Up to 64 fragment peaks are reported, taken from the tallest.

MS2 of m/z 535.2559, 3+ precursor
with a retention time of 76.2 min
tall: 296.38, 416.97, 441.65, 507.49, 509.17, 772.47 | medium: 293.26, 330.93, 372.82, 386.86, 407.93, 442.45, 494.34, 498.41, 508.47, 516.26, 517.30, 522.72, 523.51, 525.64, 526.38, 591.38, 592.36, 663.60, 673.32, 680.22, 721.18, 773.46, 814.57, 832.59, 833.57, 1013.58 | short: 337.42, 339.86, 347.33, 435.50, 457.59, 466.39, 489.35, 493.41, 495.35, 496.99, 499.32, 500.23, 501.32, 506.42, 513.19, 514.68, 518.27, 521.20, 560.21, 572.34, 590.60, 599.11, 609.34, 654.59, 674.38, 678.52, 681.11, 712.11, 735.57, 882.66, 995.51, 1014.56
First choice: RDQEGSVGPSDFGPR (confidence 0.60)
Peak annotations: y5++ at 296.38, b7++ at 386.86, y8-H2O++ at 407.93, y8++ at 416.97, y9++ at 466.39, b10-H2O++ at 498.41, b10++ at 507.49, y5 at 591.38, y5 isotope at 592.36, b6 at 673.32, b6 isotope at 674.38, y6 at 678.52, b7 at 772.47, b7 isotope at 773.46, y8 at 832.59, y8 isotope at 833.57, b10-H2O at 995.51, b10 at 1013.58, b10 isotope at 1014.56

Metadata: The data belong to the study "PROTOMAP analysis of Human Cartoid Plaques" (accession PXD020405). The sample was prepared from Homo sapiens. The sample: material: carotid atherosclerotic plaque tissue; clinical group: carotid atherosclerosis; method: SDS-PAGE in-gel tryptic digest, label-free LC-MS/MS; fraction: gel band 6. Protease: trypsin. Frag. method: CID. MS2 resolution: low (0.5 m/z tolerance).